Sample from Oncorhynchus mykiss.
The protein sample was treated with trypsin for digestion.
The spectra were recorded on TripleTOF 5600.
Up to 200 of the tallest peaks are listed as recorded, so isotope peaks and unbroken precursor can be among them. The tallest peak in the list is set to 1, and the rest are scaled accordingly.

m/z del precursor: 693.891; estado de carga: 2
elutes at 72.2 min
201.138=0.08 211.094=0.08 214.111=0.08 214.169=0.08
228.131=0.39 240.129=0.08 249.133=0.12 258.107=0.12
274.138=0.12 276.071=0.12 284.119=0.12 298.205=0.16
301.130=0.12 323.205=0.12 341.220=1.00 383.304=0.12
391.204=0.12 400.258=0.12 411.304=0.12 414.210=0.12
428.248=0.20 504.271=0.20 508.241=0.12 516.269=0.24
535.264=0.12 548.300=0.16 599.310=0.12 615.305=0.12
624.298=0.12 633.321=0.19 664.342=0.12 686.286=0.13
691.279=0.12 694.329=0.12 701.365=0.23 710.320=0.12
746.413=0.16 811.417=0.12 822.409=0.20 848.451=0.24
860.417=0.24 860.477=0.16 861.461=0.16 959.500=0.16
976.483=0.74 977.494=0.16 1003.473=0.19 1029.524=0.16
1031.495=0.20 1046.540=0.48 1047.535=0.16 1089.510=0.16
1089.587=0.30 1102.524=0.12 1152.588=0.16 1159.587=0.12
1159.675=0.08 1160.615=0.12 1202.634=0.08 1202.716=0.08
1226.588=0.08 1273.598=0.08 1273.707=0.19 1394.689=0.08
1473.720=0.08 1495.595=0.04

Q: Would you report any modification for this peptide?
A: Yes, this peptide has carbamidomethylation on C7.

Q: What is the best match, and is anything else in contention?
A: IALIQFC[Carbamidomethyl]LSPPK
Assignment confidence: secure, 98%
Other possibilities: -

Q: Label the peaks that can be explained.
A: y_3 +PPK (341.220), y_4 +S (428.248), y_6 +C[Carbamidomethyl]L (701.365), y_7 +F (848.451), y_8 +Q (976.483), y_9 +I (1089.587), y_11 +AL (1273.707), b_4 (411.304), b_9-NH3 (1029.524), a_4 (383.304), y_8+i (977.494)

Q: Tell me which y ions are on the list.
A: y3, y4, y6, y7, y8, y9 and y11.